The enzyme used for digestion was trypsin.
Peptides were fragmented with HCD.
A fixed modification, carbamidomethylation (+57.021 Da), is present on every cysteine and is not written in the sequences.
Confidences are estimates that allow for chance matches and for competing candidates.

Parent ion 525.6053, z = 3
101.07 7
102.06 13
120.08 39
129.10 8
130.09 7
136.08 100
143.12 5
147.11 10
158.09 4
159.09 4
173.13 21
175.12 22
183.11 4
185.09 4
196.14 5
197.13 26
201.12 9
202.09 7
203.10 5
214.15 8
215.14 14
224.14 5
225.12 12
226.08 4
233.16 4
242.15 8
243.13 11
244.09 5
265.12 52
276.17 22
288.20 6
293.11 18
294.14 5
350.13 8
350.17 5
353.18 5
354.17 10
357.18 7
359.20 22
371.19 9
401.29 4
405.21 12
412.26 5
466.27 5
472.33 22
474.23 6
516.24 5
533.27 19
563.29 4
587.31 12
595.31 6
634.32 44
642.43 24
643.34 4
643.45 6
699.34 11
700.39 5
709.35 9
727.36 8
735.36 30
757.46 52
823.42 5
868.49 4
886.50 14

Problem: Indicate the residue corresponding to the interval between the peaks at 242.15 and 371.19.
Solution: The match is glutamate (E): gap 129.04, residue mass 129.04.

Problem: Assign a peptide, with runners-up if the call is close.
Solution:
* QLELENLTTQETR - confident, 99%

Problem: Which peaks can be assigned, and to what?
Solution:
101.07: a1
102.06: immonium E
158.09: y1-NH3
175.12: y1
214.15: a2
224.14: b2-H2O
225.12: b2-NH3
242.15: b2
276.17: y2
353.18: b3-H2O
354.17: b3-NH3
357.18: internal-LEN
371.19: b3
405.21: y3
466.27: b4-H2O
516.24: y4-NH3
533.27: y4
595.31: b5-H2O
634.32: y5
709.35: b6-H2O
727.36: b6
735.36: y6
823.42: b7-NH3

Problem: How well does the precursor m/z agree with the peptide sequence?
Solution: The m/z should be 525.6055 in theory, so the error is -0.4 ppm.

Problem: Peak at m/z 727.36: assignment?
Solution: At m/z 727.36 the ion is b6, which denotes the first 6 residues (QLELEN), charge 1+.

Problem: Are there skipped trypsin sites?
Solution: None were missed.